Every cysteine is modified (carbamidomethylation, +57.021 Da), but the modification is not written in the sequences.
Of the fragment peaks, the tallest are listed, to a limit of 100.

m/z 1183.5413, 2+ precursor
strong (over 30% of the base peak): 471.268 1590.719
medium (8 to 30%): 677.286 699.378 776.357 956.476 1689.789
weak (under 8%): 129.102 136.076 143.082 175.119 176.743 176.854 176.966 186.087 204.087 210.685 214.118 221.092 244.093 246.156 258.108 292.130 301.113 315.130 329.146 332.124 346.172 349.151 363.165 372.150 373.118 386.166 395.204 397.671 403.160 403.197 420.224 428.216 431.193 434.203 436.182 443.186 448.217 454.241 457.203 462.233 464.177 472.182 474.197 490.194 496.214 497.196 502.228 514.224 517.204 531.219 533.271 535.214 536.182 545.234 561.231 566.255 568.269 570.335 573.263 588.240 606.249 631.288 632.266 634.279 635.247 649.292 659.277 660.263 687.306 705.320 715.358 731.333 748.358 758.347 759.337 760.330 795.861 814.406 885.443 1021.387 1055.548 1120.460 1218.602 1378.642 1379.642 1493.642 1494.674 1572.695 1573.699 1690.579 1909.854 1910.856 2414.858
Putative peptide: AAADQGYVPDCYVAADEVPQAR
Chance of being right: 0.99
Not ruled out: nothing close
Molecular formula: C101H152N28O36S
Calculated monoisotopic mass: 2365.0645 Da
Precursor error: +1.5 ppm
Matched intensity: 73%
Bond coverage: 18 of 21
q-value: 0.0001
Neutral mass: 2365.068 Da
Fragment ions:
* 1590.719 = y14
* 471.268 = y4
* 956.476 = y9
* 1689.789 = y15
* 699.378 = y6
* 776.357 = b8
* 677.286 = b7
* 1379.642 = y12 M+1
* 1378.642 = y12
* 814.406 = y7
* 570.335 = y5
* 885.443 = y8
* 659.277 = b7-18
* 758.347 = b8-18
* 649.292 = a7
* 1055.548 = y10
* 349.151 = internal QGY
* 329.146 = b4
* 514.224 = b6
* 457.203 = b5
* 748.358 = a8
* 301.113 = internal DQG
* 386.166 = internal AADQ
* 1218.602 = y11
* 175.119 = y1
* 143.082 = b2
* 464.177 = internal DQGY
* 635.247 = internal PDCYV
* 315.130 = internal ADQ
* 258.108 = internal AAD
* 214.118 = b3
* 244.093 = internal DQ
* 448.217 = internal QGYV
* 536.182 = internal PDCY
* 660.263 = b7-17
* 373.118 = internal PDC
* 246.156 = y2
* 496.214 = b6-18
* 1573.699 = y14-17
* 136.076 = imm(Y)
* 795.861 = y14^2
* 372.150 = internal ADQG
* 454.241 = y4-17
* 759.337 = b8-17
* 472.182 = internal VPDC
* 221.092 = internal GY
* 186.087 = internal QG
* 497.196 = b6-17

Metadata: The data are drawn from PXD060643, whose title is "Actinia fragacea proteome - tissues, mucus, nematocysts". Organism(s): Actinia fragacea. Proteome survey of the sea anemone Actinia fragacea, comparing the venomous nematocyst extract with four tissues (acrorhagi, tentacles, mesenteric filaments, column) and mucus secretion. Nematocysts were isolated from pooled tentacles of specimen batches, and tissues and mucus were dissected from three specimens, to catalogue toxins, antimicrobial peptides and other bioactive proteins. Experimental condition: extract: SDT buffer protein extract, trypsin digest. Peptides were generated by digestion with trypsin. The peptide ions were fragmented by HCD; the mass spectrometer was Q Exactive HF.